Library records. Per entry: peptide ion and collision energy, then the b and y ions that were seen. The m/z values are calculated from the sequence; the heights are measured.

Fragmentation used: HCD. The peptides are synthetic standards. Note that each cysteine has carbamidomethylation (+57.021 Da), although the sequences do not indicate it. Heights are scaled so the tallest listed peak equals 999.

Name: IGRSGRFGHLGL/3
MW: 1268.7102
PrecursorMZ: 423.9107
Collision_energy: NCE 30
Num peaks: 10
132.102 80 y1
171.113 40 b2
189.123 100 y2
302.207 20 y3
416.233 50 b8 2+
471.267 160 b5
484.762 999 b9 2+
541.304 80 b10 2+
569.815 140 b11 2+
578.820 80 y11 2+

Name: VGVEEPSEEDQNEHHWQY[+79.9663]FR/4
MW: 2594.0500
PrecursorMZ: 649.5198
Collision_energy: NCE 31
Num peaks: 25
157.097 240 b2
175.119 20 y1
256.166 50 b3
322.187 20 y2
385.208 50 b4
508.711 50 y6 2+
508.877 10 y10 3+
514.251 60 b5
547.219 40 y11 3+
565.217 30 y3
577.240 80 y7 2+
662.259 50 y14 3+
693.276 60 y4
694.609 999 y15 3+
698.783 90 y9 2+
762.812 50 y10 2+
820.326 220 y11 2+
879.355 110 y5
884.847 160 y12 2+
949.368 110 y13 2+
992.884 360 y14 2+
1016.414 90 y6
1041.411 659 y15 2+
1153.473 40 y7
1170.453 50 y17 2+

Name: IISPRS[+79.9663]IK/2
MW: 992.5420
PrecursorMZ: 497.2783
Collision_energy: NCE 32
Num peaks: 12
147.113 270 y1
227.175 759 b2
260.197 140 y2
314.207 130 b3
340.678 90 y5 2+
384.194 390 y6 2+
440.736 160 y7 2+
583.296 50 y4
680.349 300 y5
734.360 50 b6
767.381 999 y6
880.465 230 y7